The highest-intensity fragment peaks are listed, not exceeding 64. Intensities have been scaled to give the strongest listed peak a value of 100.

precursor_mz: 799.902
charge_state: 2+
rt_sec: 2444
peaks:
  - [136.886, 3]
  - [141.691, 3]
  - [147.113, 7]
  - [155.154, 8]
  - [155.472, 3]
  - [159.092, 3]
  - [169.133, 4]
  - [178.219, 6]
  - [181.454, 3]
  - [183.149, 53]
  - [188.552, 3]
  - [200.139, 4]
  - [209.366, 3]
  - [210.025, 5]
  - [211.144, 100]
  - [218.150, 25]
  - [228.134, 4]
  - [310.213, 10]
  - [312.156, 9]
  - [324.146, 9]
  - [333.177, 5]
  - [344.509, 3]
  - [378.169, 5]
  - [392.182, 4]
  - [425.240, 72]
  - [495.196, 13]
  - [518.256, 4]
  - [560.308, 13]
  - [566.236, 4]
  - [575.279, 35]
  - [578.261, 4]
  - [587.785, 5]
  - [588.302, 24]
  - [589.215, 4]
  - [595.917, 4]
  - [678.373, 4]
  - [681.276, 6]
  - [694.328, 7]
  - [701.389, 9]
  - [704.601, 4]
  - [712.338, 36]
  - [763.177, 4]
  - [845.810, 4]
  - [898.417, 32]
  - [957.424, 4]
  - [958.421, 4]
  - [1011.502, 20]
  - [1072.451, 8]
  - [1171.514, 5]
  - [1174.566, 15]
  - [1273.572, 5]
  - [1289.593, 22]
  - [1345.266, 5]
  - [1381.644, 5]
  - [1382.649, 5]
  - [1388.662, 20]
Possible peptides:
1) [Delta:H(2)C(2)]-IAVDYLWHGNADAK, 90%
PTMs: an acetaldehyde adduct on the N-terminus
Monoisotopic mass: 1597.7889 Da
Intensity explained: 80%
Measured neutral mass: 1597.789 Da
Order taken from the database: I1-A2, N10-A11
Annotation: {"y1+": 147.113, "Imm-W": 159.092, "a2+": 183.149, "y2-H2O+": 200.139, "b2+": 211.144, "y2+": 218.150, "b3+": 310.213, "WH internal": 324.146, "y3+": 333.177, "VDY internal": 378.169, "DYL internal": 392.182, "b4+": 425.240, "y5+": 518.256, "a5+": 560.308, "y6+": 575.279, "DYLW internal": 578.261, "y10++": 587.785, "b5+": 588.302, "y7-H2O+": 694.328, "b6+": 701.389, "y7+": 712.338, "y8+": 898.417, "y9+": 1011.502, "y10+": 1174.566, "y11+": 1289.593, "b12+": 1381.644, "b12+ M+1": 1382.649, "y12+": 1388.662}

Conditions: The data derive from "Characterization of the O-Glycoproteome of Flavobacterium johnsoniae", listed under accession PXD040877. Origin (species): Flavobacterium johnsoniae UW101. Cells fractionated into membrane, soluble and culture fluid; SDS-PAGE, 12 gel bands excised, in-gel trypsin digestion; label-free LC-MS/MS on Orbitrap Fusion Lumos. Sample conditions: strain: UW101; extract: SDS-PAGE gel bands, trypsin digest. Proteins were digested with trypsin. Spectra were acquired on Orbitrap Fusion Lumos.